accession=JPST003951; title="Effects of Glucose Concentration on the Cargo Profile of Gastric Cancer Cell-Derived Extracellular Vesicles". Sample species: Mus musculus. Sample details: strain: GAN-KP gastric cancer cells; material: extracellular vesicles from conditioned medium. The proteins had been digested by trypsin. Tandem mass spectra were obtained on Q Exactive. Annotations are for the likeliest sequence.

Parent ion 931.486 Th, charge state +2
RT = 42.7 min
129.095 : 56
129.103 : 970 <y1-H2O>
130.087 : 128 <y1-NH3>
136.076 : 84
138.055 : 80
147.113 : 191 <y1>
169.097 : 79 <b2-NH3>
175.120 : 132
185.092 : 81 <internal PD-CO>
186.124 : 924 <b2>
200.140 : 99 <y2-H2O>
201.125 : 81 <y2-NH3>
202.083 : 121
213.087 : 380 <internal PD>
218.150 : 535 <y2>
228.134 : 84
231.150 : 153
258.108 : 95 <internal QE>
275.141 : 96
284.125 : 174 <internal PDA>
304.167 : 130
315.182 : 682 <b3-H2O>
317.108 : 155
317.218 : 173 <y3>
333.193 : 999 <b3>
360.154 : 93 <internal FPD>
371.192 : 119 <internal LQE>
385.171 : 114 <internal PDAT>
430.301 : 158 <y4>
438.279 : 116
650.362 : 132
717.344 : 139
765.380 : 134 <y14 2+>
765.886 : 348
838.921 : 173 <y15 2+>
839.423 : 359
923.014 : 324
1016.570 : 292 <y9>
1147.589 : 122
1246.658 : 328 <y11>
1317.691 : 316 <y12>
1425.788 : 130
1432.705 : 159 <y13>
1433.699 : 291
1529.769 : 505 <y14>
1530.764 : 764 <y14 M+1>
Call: GKFPDATETDLQELVAK
Probability correct: 0.99
Modified residues: none | Formula: C82H132N20O29 | Monoisotopic mass: 1860.9469 Da | Matched intensity: 74% | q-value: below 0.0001 | From protein: Vitamin D-binding protein (GC, Q3MHN5) | Location: 427-443 | Protein's organism: Bos taurus | Neutral mass: 1860.957 Da